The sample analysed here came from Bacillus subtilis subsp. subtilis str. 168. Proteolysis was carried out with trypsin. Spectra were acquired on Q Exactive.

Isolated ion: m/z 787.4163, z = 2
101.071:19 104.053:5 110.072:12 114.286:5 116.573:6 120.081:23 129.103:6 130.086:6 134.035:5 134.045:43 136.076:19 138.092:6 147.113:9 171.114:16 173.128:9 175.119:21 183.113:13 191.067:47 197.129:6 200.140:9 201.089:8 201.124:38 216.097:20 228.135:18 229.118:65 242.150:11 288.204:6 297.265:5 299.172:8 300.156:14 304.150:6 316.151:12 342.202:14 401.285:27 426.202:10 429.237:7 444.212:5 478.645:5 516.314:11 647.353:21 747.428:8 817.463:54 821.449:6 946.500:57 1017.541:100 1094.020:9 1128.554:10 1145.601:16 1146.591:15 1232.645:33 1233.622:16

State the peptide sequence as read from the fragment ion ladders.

With a charge of 2+, the precursor at m/z 787.4163 amounts to 1572.818 Da as a neutral molecule.

The y ions, taken from the C-terminus, build up from water plus a proton (19.018):
y1 175.119: +156.101 = R
y2 288.204: +113.085 = L/I
y3 401.285: +113.081 = L/I
y4 516.314: +115.029 = D
y5 647.353: +131.039 = M
y7 817.463: +170.110 = a gap that may be A + V, or G + L/I (this step gives no order)
y8 946.500: +129.037 = E
y9 1017.541: +71.041 = A
y10 1145.601: +128.060 = Q
y11 1232.645: +87.044 = S
From the final y ion to the whole peptide (MH+): 341.18 = unidentified residues

The b-ion series, read from the N-terminus, with a start of 1.007 (one proton):
b2 229.118: +228.111 = a gap that may be D + L/I, or E + V, or M + P (this step gives no order)
b3 342.202: +113.084 = L/I
b4 429.237: +87.035 = S

From these steps alone: <gap 228.111>LSQAE<gap 170.110>MDLLR. I and L are not distinguished.

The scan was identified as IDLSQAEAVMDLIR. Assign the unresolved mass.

ID accounts for the 228.111 gap (calc. 228.111).
AV accounts for the 170.110 gap (calc. 170.106).
Total: 1572.818 Da calculated, 1572.818 Da from the precursor.

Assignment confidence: 99%
What each peak is:
175.119: y1
288.204: y2
401.285: y3
516.314: y4
647.353: y5
817.463: y7
946.500: y8
1017.541: y9
1145.601: y10
1232.645: y11
229.118: b2
342.202: b3
429.237: b4
1128.554: y10-17
201.124: a2
171.114: int(AV)
201.089: int(AE)
216.097: int(SQ)
300.156: int(EAV)
316.151: int(DLS)
444.212: int(DLSQ)
101.071: immonium Q
104.053: immonium M